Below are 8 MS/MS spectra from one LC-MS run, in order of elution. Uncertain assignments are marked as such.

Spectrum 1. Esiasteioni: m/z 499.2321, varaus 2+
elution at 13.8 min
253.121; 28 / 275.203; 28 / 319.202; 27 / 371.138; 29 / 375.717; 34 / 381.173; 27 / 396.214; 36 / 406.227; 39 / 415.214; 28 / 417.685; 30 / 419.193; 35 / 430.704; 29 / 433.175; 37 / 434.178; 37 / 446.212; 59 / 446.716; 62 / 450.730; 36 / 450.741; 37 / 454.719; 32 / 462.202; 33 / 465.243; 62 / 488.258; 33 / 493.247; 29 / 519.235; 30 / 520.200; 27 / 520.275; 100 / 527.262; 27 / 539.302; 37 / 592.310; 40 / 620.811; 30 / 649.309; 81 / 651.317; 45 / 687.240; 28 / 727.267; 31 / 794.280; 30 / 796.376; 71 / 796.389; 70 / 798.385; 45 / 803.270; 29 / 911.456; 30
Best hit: SNFENSTAK
Probability: 0.90
Modifications: none; Monoisotopic mass: 996.4512 Da; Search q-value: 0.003; Protein match: Transcription regulator TrmB N-terminal domain-containing protein (NEF87_001274, A0ABY6HQY6)
Peaks accounted for:
253.121; 28 <?> / 275.203; 28 <?> / 319.202; 27 <y3> / 371.138; 29 <?> / 375.717; 34 <?> / 381.173; 27 <?> / 396.214; 36 <?> / 406.227; 39 <y4> / 415.214; 28 <?> / 417.685; 30 <?> / 419.193; 35 <?> / 430.704; 29 <?> / 433.175; 37 <?> / 434.178; 37 <?> / 446.212; 59 <?> / 446.716; 62 <y8-H2O(2+)> / 450.730; 36 <?> / 450.741; 37 <?> / 454.719; 32 <?> / 462.202; 33 <?> / 465.243; 62 <?> / 488.258; 33 <?> / 493.247; 29 <?> / 519.235; 30 <?> / 520.200; 27 <?> / 520.275; 100 <y5> / 527.262; 27 <?> / 539.302; 37 <?> / 592.310; 40 <?> / 620.811; 30 <?> / 649.309; 81 <y6> / 651.317; 45 <?> / 687.240; 28 <?> / 727.267; 31 <?> / 794.280; 30 <?> / 796.376; 71 <?> / 796.389; 70 <y7> / 798.385; 45 <?> / 803.270; 29 <?> / 911.456; 30 <?>

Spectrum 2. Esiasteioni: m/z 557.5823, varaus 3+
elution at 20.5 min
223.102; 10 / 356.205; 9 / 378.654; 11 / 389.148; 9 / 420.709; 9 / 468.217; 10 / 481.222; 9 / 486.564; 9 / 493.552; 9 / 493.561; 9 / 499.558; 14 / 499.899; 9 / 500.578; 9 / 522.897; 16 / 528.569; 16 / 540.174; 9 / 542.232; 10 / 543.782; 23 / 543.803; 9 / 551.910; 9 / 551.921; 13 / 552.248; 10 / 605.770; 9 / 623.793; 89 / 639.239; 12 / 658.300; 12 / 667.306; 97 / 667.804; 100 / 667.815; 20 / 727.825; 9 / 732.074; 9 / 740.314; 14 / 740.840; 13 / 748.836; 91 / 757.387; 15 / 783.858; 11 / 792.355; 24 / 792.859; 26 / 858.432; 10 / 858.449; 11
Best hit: not identified

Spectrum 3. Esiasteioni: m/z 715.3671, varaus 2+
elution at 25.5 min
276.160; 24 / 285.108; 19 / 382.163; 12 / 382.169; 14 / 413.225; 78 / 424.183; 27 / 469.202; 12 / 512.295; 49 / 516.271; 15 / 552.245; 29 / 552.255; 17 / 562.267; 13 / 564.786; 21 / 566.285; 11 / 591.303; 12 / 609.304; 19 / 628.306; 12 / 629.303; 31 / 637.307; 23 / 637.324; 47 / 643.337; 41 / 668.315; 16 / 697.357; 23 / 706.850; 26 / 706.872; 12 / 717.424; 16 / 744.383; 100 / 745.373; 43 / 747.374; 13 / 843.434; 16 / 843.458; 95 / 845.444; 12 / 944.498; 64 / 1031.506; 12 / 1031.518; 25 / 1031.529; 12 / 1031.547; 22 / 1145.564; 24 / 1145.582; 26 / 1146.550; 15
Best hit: no peptide assigned

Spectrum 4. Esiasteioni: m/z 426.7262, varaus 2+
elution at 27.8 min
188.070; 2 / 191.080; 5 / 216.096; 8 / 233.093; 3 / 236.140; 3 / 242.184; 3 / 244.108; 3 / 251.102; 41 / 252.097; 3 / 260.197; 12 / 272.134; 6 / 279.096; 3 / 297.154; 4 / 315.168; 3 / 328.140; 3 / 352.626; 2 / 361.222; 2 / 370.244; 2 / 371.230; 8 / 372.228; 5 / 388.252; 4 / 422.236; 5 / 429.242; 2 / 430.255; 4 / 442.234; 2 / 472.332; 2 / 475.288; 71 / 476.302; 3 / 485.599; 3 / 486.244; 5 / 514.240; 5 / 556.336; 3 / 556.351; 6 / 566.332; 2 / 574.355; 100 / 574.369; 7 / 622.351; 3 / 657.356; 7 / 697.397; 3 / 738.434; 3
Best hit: DYVSQLK
Probability: 0.80
Peaks accounted for:
188.070; 2 <?> / 191.080; 5 <?> / 216.096; 8 <internal SQ> / 233.093; 3 <?> / 236.140; 3 <?> / 242.184; 3 <y2-H2O> / 244.108; 3 <?> / 251.102; 41 <a2> / 252.097; 3 <?> / 260.197; 12 <y2> / 272.134; 6 <?> / 279.096; 3 <b2> / 297.154; 4 <internal VSQ-H2O> / 315.168; 3 <internal VSQ> / 328.140; 3 <?> / 352.626; 2 <?> / 361.222; 2 <?> / 370.244; 2 <y3-H2O> / 371.230; 8 <y3-NH3> / 372.228; 5 <?> / 388.252; 4 <y3> / 422.236; 5 <?> / 429.242; 2 <?> / 430.255; 4 <?> / 442.234; 2 <?> / 472.332; 2 <?> / 475.288; 71 <y4> / 476.302; 3 <?> / 485.599; 3 <?> / 486.244; 5 <?> / 514.240; 5 <?> / 556.336; 3 <?> / 556.351; 6 <y5-H2O> / 566.332; 2 <?> / 574.355; 100 <y5> / 574.369; 7 <?> / 622.351; 3 <?> / 657.356; 7 <?> / 697.397; 3 <?> / 738.434; 3 <?>

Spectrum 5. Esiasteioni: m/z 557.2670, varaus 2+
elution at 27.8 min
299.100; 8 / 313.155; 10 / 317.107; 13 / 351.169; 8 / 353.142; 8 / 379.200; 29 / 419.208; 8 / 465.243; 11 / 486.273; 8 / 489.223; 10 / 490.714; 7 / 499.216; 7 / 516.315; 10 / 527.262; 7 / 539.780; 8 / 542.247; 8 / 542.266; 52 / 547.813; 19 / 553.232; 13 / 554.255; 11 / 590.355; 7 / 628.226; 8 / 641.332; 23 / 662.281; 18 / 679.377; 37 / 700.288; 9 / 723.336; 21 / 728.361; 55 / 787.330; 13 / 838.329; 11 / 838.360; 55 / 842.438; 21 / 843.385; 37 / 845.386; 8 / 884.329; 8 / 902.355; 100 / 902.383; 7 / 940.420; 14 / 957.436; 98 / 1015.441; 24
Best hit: GVNDSVYTMK
Probability: 0.99
Modifications: none; Monoisotopic mass: 1112.5172 Da; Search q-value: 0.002; Protein match: L-lysine 2,3-aminomutase (NEF87_002590, A0ABY6HS13)
Peaks accounted for:
299.100; 8 <internal NDS-H2O> / 313.155; 10 <?> / 317.107; 13 <internal NDS> / 351.169; 8 <?> / 353.142; 8 <?> / 379.200; 29 <y3> / 419.208; 8 <?> / 465.243; 11 <?> / 486.273; 8 <?> / 489.223; 10 <?> / 490.714; 7 <?> / 499.216; 7 <?> / 516.315; 10 <?> / 527.262; 7 <?> / 539.780; 8 <?> / 542.247; 8 <?> / 542.266; 52 <y4> / 547.813; 19 <?> / 553.232; 13 <?> / 554.255; 11 <b6-H2O> / 590.355; 7 <?> / 628.226; 8 <?> / 641.332; 23 <y5> / 662.281; 18 <?> / 679.377; 37 <?> / 700.288; 9 <?> / 723.336; 21 <?> / 728.361; 55 <y6> / 787.330; 13 <?> / 838.329; 11 <?> / 838.360; 55 <?> / 842.438; 21 <?> / 843.385; 37 <y7> / 845.386; 8 <?> / 884.329; 8 <?> / 902.355; 100 <?> / 902.383; 7 <?> / 940.420; 14 <y8-NH3> / 957.436; 98 <y8> / 1015.441; 24 <?>

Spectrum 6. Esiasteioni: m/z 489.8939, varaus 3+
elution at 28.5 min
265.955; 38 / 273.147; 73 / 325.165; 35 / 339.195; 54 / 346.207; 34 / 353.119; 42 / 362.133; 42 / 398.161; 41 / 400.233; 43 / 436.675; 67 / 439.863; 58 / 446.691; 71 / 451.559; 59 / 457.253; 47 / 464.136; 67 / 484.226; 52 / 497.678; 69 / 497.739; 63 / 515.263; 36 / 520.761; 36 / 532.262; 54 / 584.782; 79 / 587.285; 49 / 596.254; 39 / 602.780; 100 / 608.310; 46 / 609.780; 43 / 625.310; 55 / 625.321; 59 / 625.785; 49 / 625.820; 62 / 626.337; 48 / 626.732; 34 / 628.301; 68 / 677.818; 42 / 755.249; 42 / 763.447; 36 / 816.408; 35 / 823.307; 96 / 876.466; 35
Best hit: unassigned

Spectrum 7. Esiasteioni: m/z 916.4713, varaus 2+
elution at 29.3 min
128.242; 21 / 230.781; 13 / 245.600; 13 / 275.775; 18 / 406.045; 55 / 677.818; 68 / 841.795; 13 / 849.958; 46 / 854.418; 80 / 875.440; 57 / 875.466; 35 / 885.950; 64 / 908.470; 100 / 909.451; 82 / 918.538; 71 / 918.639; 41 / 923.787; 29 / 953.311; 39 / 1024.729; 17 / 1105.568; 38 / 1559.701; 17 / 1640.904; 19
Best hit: not identified

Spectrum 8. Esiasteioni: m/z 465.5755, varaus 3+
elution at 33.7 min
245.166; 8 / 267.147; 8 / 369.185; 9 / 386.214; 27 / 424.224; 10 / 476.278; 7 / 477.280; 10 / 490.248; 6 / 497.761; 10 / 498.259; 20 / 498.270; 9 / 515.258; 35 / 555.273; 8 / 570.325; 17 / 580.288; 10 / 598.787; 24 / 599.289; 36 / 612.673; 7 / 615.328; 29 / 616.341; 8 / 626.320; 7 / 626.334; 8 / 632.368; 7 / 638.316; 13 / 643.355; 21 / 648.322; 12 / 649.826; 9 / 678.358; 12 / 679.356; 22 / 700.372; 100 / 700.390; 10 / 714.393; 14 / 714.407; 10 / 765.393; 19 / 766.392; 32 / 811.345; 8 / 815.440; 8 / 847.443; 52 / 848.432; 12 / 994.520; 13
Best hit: unassigned

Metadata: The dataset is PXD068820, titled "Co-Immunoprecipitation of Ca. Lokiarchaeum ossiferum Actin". The sample comes from Candidatus Lokiarchaeum ossiferum. Conditions of this sample: material: formaldehyde-crosslinked cell lysate; treatment: IgG beads (control); extract: immunoprecipitation, on-bead digest. Proteolytic enzyme: trypsin. Recorded on timsTOF HT.